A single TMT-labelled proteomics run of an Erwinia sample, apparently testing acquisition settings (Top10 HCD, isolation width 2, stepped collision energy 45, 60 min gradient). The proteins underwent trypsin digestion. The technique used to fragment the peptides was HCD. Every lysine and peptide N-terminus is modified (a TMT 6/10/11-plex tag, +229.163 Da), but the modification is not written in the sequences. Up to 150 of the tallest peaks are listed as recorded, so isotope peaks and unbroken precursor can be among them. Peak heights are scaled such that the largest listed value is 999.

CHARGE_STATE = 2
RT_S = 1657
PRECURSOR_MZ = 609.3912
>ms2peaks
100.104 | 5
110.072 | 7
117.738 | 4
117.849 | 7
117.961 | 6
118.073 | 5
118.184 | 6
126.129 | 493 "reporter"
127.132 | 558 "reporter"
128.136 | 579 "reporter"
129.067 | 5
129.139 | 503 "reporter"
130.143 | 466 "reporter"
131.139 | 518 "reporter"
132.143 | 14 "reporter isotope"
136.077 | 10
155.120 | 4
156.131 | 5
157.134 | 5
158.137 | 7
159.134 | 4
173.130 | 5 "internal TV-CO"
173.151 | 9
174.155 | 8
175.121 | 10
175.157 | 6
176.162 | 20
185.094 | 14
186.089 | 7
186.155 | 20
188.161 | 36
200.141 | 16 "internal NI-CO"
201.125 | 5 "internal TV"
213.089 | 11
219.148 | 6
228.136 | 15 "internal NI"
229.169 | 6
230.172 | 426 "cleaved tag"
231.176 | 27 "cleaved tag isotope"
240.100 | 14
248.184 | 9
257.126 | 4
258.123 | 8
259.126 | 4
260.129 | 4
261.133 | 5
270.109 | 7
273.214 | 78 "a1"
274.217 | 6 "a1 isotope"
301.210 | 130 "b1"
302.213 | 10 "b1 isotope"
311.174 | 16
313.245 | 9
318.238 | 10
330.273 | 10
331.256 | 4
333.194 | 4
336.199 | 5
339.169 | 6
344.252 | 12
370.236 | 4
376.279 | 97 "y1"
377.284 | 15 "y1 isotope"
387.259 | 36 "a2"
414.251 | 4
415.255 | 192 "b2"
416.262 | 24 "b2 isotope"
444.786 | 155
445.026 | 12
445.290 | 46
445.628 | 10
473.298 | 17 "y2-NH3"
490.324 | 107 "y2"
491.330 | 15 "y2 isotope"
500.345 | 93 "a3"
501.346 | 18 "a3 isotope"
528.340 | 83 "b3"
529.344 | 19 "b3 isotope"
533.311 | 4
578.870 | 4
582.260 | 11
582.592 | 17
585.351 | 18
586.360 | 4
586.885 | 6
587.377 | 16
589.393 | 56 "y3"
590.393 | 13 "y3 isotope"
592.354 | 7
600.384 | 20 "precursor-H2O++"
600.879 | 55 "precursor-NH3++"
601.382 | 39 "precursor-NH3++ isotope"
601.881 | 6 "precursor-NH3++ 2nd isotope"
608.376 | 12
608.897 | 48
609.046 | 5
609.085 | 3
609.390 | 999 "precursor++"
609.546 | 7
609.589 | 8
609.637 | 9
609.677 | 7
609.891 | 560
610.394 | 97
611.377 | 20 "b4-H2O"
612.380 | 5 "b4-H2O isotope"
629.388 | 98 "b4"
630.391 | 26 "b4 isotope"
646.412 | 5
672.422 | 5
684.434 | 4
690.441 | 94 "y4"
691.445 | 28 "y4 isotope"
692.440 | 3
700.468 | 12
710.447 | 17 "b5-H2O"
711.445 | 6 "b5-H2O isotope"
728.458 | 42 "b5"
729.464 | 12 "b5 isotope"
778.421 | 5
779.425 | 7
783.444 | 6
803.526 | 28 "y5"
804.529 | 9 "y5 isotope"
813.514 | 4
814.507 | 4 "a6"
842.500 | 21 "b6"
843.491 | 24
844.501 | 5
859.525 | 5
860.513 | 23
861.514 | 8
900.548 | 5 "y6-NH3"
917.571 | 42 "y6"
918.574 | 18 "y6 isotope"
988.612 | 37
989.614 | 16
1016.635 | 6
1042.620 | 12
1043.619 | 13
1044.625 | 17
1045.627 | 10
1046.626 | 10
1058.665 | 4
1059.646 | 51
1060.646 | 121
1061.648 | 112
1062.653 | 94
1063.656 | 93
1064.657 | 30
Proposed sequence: ANITVNK
Conf.: high, 99%
Next best: none
Mods: only the fixed ones | Precursor mass error: +10.9 ppm | Explained intensity: 74% | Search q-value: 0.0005 | Observed mass: 1216.768 Da | Order taken from the database: none